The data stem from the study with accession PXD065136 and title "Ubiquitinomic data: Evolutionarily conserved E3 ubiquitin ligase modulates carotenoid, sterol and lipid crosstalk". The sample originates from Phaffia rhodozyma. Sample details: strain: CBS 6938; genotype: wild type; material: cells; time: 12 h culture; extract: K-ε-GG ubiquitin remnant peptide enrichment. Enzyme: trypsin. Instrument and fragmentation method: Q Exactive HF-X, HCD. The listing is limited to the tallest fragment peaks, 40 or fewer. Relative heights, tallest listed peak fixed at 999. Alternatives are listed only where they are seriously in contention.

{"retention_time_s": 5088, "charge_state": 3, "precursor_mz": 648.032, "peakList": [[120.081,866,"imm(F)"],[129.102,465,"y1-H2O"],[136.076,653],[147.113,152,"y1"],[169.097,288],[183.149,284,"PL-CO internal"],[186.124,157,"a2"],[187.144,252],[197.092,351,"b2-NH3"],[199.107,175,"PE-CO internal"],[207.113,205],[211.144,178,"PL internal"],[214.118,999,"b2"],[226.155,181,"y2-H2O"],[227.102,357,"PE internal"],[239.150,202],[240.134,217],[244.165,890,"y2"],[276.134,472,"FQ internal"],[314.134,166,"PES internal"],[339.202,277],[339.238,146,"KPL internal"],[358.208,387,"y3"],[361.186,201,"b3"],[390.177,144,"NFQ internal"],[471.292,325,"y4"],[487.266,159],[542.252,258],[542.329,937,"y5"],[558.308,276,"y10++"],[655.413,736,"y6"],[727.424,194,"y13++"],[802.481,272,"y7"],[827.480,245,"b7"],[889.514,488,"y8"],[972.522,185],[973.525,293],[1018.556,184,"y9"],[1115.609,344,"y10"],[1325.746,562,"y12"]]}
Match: VNFQKPLPESFLALNPK - very strong
Theoretical neutral mass: 1941.0724 Da
Matched intensity: 79%
Protein match: Arginase (A0A0F7SQM5)
Organism: Phaffia rhodozyma
Measured neutral mass: 1941.074 Da